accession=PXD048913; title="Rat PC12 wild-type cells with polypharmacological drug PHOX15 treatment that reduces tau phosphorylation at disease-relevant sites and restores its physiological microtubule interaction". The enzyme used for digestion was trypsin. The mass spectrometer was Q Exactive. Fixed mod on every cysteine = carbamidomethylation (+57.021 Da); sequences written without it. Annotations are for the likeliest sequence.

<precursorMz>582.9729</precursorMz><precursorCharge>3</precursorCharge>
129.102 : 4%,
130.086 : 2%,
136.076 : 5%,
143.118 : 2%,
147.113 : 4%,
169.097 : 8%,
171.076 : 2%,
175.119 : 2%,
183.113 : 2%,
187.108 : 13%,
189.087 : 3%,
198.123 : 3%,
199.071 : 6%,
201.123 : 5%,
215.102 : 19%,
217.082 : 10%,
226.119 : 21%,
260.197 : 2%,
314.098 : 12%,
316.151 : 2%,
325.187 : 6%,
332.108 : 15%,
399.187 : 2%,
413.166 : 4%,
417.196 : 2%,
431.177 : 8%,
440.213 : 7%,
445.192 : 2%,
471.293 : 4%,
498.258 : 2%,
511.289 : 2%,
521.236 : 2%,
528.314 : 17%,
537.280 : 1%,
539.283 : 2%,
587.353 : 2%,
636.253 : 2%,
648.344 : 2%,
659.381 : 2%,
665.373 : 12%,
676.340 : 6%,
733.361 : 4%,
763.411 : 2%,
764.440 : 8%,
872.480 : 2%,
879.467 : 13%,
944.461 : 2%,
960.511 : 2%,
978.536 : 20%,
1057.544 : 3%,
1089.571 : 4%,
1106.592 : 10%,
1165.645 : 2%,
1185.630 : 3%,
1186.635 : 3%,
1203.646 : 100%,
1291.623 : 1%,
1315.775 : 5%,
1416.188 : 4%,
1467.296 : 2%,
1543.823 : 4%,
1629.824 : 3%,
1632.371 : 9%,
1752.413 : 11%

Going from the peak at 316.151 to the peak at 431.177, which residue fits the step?
Gap 115.026: aspartate (D), residue mass 115.027.

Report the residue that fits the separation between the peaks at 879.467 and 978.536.
The gap is 99.069, which matches valine (V), residue mass 99.068.

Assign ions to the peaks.
147.113 -> y1, 260.197 -> y2, 471.293 -> y4, 528.314 -> y5, 665.373 -> y6, 764.440 -> y7, 879.467 -> y8, 978.536 -> y9, 1106.592 -> y10, 1203.646 -> y11, 215.102 -> b2, 316.151 -> b3, 431.177 -> b4, 129.102 -> y1-18, 130.086 -> y1-17, 511.289 -> y5-17, 648.344 -> y6-17, 1089.571 -> y10-17, 1185.630 -> y11-18, 1629.824 -> y15-18, 413.166 -> b4-18, 187.108 -> a2, 189.087 -> internal DT-28, 198.123 -> internal PQ-28, 199.071 -> internal DT-18, 217.082 -> internal DT, 226.119 -> internal PQ, 314.098 -> internal DTD-18, 325.187 -> internal PQV, 332.108 -> internal DTD, 440.213 -> internal PQVD, 445.192 -> internal DTDI, 539.283 -> internal PQVDV, 676.340 -> internal PQVDVH, 1186.635 -> y11-18 isotope

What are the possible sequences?
* VDTDIPQVDVHGPNLK: high

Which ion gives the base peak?
What appears at m/z 1203.646 is y11, namely the last 11 residues (PQVDVHGPNLK), charge 1+.

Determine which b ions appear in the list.
b2, b3 and b4.